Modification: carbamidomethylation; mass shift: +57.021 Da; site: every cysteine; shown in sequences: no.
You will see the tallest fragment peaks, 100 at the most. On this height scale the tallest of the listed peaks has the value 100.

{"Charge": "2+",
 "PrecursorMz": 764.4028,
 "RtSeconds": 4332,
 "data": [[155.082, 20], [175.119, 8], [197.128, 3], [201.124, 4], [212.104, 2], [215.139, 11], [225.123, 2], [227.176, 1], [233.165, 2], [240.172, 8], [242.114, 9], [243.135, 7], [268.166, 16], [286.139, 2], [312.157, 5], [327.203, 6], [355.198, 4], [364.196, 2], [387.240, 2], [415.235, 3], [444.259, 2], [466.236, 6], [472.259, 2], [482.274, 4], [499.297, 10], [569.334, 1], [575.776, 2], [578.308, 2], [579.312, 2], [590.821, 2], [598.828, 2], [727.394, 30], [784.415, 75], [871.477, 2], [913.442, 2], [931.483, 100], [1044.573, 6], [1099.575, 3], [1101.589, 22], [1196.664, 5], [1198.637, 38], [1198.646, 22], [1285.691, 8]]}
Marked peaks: 175.119 = y1+ +R | 499.297 = y4+ +PNL | 727.394 = y6+ +PM | 784.415 = y7+ +G | 931.483 = y8+ +F | 1044.573 = y9+ +I | 1101.589 = y10+ +G | 1198.637 = y11+ +P | 1285.691 = y12+ +S | 243.135 = b2+ +EL | 482.274 = y4-NH3+ | 225.123 = b2-H2O+ | 312.157 = b3-H2O+ | 579.312 = b6-H2O+ | 215.139 = a2+ | 155.082 = int. PG | 201.124 = int. LS | 212.104 = int. PN | 242.114 = int. SPG | 268.166 = int. PGI | 355.198 = int. LSPG | 415.235 = int. PGIF | 472.259 = int. PGIFG
Match: ELSPGIFGPMPNLR (high)
Formula: C69H110N18O19S; Share of listed intensity explained: 84%; Backbone bonds with an ion: 9 of 13; Source protein: Leucine-rich repeat-containing protein 15 (LRRC15, Q8TF66); Protein positions: 283-296; Protein's organism: Homo sapiens

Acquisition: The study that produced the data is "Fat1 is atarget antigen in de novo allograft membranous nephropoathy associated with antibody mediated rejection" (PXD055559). Taxon: Homo sapiens. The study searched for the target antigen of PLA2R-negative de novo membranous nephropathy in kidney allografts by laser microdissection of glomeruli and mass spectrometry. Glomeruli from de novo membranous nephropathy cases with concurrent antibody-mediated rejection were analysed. Sample conditions: material: kidney allograft glomeruli (laser-microdissected, FFPE). Protease: trypsin. Tandem mass spectra were obtained on Q Exactive.